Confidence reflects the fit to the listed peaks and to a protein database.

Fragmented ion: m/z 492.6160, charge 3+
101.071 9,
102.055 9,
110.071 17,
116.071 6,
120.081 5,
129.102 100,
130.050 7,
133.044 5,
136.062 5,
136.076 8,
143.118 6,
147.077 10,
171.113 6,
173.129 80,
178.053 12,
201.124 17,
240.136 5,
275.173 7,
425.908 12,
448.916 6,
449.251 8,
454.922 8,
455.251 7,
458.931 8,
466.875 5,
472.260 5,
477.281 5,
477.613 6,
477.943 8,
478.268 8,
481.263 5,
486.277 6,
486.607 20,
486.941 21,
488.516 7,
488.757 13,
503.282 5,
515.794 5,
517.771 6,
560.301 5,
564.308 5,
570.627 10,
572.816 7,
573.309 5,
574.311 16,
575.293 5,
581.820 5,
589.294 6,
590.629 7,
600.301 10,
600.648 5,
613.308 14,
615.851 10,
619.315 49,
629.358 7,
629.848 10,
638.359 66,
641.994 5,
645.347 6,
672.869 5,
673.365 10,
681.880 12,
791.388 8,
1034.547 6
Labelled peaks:
immonium E	102.055
immonium C(cam)	133.044
a2	173.129
b2	201.124
y10^3+	425.908
y11^3+	458.931
b8-H2O^2+	478.268
parent-H2O^3+	486.607
parent-NH3^3+	486.941
y4	503.282
y8^2+	517.771
y9^2+	574.311
b10^2+	615.851
y10-H2O^2+	629.358
y10-NH3^2+	629.848
y10^2+	638.359
b11^2+	672.869
Candidates, best first:
1) TVKIKC[Carbamidomethyl]DKEKNL (0.99)
PTMs: carbamidomethylation on C6; Monoisotopic mass: 1474.8177 Da; Precursor mass error: +5.7 ppm; Cleavages seen: 7 of 11; From protein: Endoplasmin (HSP90B1, P14625); Species: Homo sapiens; Stretches of unproven order: K5-K8, E9-K10

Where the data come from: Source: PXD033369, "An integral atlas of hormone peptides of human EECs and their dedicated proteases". Taxon: Homo sapiens. Human ileum-derived organoids with doxycycline-inducible NEUROG3 were differentiated into enteroendocrine cells to study prohormone processing. CRISPR-Cas9 knockouts of hormone-processing proteases (PCSK1, PCSK2, PCSK1/PCSK2, CPE, CPB1 and others) were compared with parental and wild-type sibling clones by peptidomics of intracellular lysates and stimulated secretomes, in technical triplicates. Sample conditions: genotype: wild type. The peptides went into the measurement without being digested by a protease. Spectra were acquired on Orbitrap Exploris 480.